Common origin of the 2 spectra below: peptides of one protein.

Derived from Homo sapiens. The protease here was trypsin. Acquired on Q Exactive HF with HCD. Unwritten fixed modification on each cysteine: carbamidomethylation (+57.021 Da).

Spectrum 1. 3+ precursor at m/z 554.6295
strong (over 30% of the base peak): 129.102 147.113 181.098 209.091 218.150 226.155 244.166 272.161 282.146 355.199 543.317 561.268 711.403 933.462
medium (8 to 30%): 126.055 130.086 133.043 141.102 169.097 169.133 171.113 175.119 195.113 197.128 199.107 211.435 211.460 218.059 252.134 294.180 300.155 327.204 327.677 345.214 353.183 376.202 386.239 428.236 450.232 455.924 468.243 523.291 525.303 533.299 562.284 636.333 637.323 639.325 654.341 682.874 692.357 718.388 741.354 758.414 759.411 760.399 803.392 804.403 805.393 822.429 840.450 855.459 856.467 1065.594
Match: EPAPTTPKEPAPTTPK - very strong, 99%
Identified fragments:
y1 147.113
y2 244.166
y3 345.214
y5 543.317
y5++ 272.161
y7 711.403
y8 840.450
y10 1065.594
y10++ 533.299
y13++ 682.874
y14++ 718.388
b8 822.429
y1-H2O 129.102
y1-NH3 130.086
y2-H2O 226.155
y3-H2O 327.204
y5-H2O 525.303
y15-NH3++ 758.414
b2-H2O 209.091
b9-H2O 933.462
a2 199.107
int(PA-CO) 141.102
int(PA) 169.097
int(PTT-H2O) 282.146
int(PTT) 300.155
int(PKE) 355.199
int(PAPTT) 468.243
int(PKEPA) 523.291
int(PTTPKE) 654.341

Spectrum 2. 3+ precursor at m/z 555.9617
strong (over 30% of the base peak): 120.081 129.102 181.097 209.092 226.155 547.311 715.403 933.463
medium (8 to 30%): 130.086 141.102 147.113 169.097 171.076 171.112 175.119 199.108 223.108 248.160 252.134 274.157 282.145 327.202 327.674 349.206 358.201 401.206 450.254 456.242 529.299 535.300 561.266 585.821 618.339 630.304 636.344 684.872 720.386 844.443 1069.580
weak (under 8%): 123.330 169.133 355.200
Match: EPAPTTPKEPAPTTTK - very strong, 99%
Identified fragments:
y1 147.113
y2 248.160
y3 349.206
y4 450.254
y5 547.311
y5++ 274.157
y6 618.339
y7 715.403
y7++ 358.201
y8 844.443
y10 1069.580
y10++ 535.300
y11++ 585.821
y12++ 636.344
y13++ 684.872
y14++ 720.386
y1-H2O 129.102
y1-NH3 130.086
y5-H2O 529.299
b2-H2O 209.092
b9-H2O 933.463
a2 199.108
int(PA-CO) 141.102
int(PA) 169.097
int(PK) 226.155
int(TPK) 327.202
int(PKE) 355.200
int(TPKE) 456.242

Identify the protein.
Proteoglycan 4 (PRG4, Q92954).

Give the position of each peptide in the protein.
EPAPTTPKEPAPTTTK (403-418), EPAPTTPKEPAPTTPK (559-574).

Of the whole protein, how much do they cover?
Residues covered: 32; residues in the protein: 1404; coverage: 2%.